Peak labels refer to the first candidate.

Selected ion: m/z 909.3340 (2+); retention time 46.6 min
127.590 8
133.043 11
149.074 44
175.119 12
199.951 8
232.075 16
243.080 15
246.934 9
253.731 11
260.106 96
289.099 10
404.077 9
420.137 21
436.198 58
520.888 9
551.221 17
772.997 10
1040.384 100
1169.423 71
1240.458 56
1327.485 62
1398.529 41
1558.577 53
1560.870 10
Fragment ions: 1040.38 -> y8, 260.11 -> b2, 1169.42 -> y9, 1327.49 -> y11, 436.20 -> y3, 1240.46 -> y10, 1558.58 -> y13, 1398.53 -> y12, 420.14 -> b3, 551.22 -> y4, 232.08 -> int. C(+57.02)A, 243.08 -> b2-NH3, 175.12 -> y1, 133.04 -> imm C(cam)
Leading candidate: MQC(+57.02)ASAESC(+57.02)NQDC(+57.02)TR 99%
Modified residues: carbamidomethylation on C3, carbamidomethylation on C9 and carbamidomethylation on C13
Elemental formula: C65H108N24O29S4
Calculated monoisotopic mass: 1816.6597 Da
Error: -3.4 ppm
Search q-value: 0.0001
From protein: Uncharacterized protein (NEMVEDRAFT_v1g95031, A7RVN0)
Measured neutral mass: 1816.653 Da
Order taken from the database: M1-Q2, S8-Q11, C13-T14

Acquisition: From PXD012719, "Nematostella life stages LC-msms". The sample material stems from Nematostella vectensis. Peptides were generated by digestion with trypsin. MS/MS on Q Exactive, fragmentation by HCD.